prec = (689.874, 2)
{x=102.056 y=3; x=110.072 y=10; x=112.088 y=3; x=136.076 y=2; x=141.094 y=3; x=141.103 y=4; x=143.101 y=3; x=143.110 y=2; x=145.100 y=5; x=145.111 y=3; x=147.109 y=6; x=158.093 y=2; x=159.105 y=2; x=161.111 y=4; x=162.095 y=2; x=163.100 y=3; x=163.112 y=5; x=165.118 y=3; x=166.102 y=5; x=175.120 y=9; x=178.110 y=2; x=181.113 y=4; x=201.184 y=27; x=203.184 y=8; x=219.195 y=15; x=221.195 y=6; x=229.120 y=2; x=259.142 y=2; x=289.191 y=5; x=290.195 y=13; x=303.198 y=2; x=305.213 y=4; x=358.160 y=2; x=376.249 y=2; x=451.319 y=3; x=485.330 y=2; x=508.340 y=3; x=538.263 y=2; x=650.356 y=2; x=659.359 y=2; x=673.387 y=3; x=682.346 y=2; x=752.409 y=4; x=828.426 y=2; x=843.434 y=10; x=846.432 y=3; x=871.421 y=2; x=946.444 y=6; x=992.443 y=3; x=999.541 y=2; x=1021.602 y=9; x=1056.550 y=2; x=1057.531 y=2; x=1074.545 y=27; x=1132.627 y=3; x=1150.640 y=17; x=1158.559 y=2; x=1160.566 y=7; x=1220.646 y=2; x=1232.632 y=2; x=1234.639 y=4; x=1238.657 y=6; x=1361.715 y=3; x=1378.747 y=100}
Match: LDELRDEGK[+304.2054] - low, 55%
Explained peaks: 102.056 imm E; 112.088 imm R-NH3; 229.120 b2; 305.213 intact tag; 358.160 b3; 451.319 y1; 508.340 y2; 752.409 y4; 871.421 b7; 1021.602 y6; 1132.627 y7-H2O; 1150.640 y7; 1378.747 parent

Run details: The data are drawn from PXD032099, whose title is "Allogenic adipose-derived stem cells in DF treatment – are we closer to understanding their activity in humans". The sample comes from Homo sapiens. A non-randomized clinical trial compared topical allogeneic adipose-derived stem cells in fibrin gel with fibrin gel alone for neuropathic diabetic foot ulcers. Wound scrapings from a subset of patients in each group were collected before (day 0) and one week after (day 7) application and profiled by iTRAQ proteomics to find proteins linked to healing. Recorded for this sample: material: wound scraping; clinical group: neuropathic diabetic foot ulcer. Protein cleavage by trypsin. Instrument = Q Exactive. Multiply charged fragments may be listed at their singly charged m/z, since the data were charge-deconvoluted.